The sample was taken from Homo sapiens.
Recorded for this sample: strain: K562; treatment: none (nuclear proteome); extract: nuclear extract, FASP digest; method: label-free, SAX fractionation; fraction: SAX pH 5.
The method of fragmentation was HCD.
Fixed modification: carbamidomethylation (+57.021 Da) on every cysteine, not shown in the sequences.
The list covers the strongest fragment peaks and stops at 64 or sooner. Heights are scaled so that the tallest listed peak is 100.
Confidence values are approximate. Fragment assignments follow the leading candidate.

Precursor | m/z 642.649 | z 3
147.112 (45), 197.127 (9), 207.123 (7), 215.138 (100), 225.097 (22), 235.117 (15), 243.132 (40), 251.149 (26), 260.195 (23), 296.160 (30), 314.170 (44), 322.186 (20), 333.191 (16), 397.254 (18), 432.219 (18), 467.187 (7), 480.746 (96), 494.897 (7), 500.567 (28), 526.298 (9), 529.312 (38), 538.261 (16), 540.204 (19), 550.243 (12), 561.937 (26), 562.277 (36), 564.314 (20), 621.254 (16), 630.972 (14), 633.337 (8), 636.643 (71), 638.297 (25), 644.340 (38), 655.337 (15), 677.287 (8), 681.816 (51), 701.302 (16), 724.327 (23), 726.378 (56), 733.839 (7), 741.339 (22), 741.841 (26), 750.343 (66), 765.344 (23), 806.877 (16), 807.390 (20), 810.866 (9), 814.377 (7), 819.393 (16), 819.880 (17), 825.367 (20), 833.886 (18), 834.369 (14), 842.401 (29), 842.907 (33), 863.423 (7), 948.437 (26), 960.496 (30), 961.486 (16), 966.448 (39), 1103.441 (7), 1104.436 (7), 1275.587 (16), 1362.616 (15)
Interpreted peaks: a2 (215.138), y8(2+) (480.746), precursor-18(3+) (636.643), y13(2+) (750.343), y6 (726.378), y12(2+) (681.816), y1 (147.112), b3 (314.170), b2 (243.132), b9 (966.448), y15(3+) M+1 (562.277), y15(2+) M+1 (842.907), y8 (960.496), b3-18 (296.160), y15(2+) (842.401), internal LH (251.149), b9-18 (948.437), y15(3+) (561.937), y13-18(2+) M+1 (741.841), y11(2+) (638.297), y2 (260.195), b14(2+) (765.344), y13-18(2+) (741.339), internal HS (225.097), b5 (564.314), internal ALH (322.186), y7(2+) (432.219), y3 (397.254), b8-18 (819.393), y11 (1275.587), y14(3+) (538.261), y14(2+) (806.877), y12 (1362.616), y5 (655.337), internal PH (235.117), y4 (526.298), b6-18 (633.337), internal HAEE (467.187), internal PH-28 (207.123), y7 (863.423)
Suggested sequence: EIALHSGEEPHAEEHLK
P(correct): 99%
Monoisotopic mass: 1924.9279 Da; Bonds covered: 13 of 16; Source protein: Protein SON (SON, P18583); Residues: 1504-1520; Observed mass: 1924.925 Da